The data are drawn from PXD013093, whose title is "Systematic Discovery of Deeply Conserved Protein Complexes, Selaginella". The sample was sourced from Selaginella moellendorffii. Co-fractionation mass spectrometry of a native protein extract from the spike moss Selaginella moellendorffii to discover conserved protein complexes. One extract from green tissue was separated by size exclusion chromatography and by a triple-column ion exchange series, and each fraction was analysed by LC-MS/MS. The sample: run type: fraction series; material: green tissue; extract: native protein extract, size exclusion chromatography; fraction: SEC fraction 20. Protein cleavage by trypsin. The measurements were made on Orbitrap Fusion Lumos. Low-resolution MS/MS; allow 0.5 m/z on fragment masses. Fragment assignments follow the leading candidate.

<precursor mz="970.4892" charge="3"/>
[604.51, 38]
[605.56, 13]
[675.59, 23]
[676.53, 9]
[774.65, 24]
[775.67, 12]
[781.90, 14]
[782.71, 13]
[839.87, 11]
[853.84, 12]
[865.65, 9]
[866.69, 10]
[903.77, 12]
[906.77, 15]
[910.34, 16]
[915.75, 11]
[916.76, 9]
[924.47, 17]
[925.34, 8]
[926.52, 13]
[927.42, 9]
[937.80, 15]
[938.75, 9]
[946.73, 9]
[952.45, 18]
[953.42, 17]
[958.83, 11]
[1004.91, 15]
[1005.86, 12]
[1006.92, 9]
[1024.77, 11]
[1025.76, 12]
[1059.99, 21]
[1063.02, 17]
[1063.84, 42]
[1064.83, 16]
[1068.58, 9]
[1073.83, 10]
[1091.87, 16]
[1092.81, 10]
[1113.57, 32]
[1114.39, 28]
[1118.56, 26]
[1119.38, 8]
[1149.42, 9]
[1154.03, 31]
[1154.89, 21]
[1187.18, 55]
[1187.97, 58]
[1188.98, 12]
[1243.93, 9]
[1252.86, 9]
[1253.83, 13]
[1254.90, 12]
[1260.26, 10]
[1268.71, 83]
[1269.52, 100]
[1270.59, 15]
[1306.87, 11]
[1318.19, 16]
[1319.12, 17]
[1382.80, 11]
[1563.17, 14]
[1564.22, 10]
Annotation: 604.51 -> y6+ | 675.59 -> y7+ | 774.65 -> y8+ | 903.77 -> y9+ | 1004.91 -> y10+ | 1091.87 -> y11+ | 924.47 -> y18++ | 1149.42 -> y22++ | 1063.84 -> b10+ | 1306.87 -> b12+ | 853.84 -> b16++ | 910.34 -> b17++ | 1068.58 -> b20++ | 1154.03 -> b22++ | 1073.83 -> y11-H2O+ | 605.56 -> y6+ isotope | 676.53 -> y7+ isotope | 1005.86 -> y10+ isotope | 1064.83 -> b10+ isotope | 1092.81 -> y11+ isotope
What it could be:
* VAEALEYGMVGWNEGVISTEVAPFGGVK - fairly confident
Elemental formula: C132H201N31O41S; Calculated mass: 2908.4317 Da; Precursor mass error: +4.8 ppm; Share of listed intensity explained: 29%; Measured neutral mass: 2908.446 Da; Order not fixed by the main ion series: V1-E6, Y7-V10, G11-W12, N13-V16, P23-K28